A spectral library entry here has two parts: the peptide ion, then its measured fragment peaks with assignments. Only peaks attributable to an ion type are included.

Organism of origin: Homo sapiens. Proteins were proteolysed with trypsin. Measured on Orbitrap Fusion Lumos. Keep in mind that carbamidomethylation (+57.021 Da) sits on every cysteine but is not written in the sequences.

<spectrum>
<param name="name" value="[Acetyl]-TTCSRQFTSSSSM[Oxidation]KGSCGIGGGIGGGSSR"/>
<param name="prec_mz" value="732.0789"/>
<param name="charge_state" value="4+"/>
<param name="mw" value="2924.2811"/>
<ms2>
<Peak peak_mz="120.080" I="5" label="immonium F"/>
<Peak peak_mz="175.119" I="4" label="y1"/>
<Peak peak_mz="317.170" I="3" label="y7^2+"/>
<Peak peak_mz="406.205" I="5" label="y4"/>
<Peak peak_mz="463.225" I="19" label="y5"/>
<Peak peak_mz="520.249" I="100" label="y6"/>
<Peak peak_mz="547.243" I="5" label="b9-H2O^2+"/>
<Peak peak_mz="633.333" I="5" label="y7"/>
<Peak peak_mz="690.354" I="7" label="y8"/>
<Peak peak_mz="747.376" I="12" label="y9"/>
<Peak peak_mz="776.343" I="11" label="b6"/>
<Peak peak_mz="804.398" I="40" label="y10"/>
<Peak peak_mz="896.397" I="4" label="b16^2+"/>
<Peak peak_mz="923.401" I="13" label="b7"/>
<Peak peak_mz="1004.914" I="9" label="b18^2+"/>
<Peak peak_mz="1024.445" I="13" label="b8"/>
<Peak peak_mz="1111.495" I="7" label="b9"/>
<Peak peak_mz="1198.517" I="8" label="b10"/>
<Peak peak_mz="1285.553" I="4" label="b11"/>
<Peak peak_mz="1519.615" I="6" label="b13"/>
</ms2>
</spectrum>
ID confidence: 99%